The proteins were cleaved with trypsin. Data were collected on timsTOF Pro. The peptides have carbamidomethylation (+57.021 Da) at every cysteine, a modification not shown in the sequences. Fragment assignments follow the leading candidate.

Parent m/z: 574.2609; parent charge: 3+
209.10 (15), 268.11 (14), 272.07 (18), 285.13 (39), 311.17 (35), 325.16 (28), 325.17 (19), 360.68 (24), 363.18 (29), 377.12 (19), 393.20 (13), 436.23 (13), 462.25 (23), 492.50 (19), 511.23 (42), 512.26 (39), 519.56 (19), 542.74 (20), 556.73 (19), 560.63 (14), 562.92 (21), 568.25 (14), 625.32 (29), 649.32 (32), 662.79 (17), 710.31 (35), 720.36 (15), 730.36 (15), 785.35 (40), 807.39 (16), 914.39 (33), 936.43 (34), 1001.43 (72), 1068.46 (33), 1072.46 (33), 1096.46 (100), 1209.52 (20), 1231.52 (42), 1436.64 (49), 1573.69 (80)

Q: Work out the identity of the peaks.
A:
internal HA 209.10
b2 285.13
b5++ 325.17
b6++ 360.68
y3 363.18
internal LNHA 436.23
y4 462.25
b4 512.26
precursor-H2O+++ 568.25
y5 625.32
b5 649.32
y12-NH3++ 710.31
b6 720.36
y6 785.35
b7 807.39
y7 914.39
b8 936.43
y8 1001.43
a9 1068.46
y9 1072.46
b9 1096.46
y10 1209.52
y12 1436.64
y13 1573.69

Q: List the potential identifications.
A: FHLNHASECYVSEK
Certainty: 0.99

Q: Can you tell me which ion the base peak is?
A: The identity of the m/z 1096.46 peak is b9: the first 9 residues (FHLNHASEC), charge 1+.

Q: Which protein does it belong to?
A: Amino acid transporter heavy chain SLC3A1 (slc3a1, A0A8C2L802, Cyprinus carpio), residues 653 to 666; it is shared, with other genes numbering 3.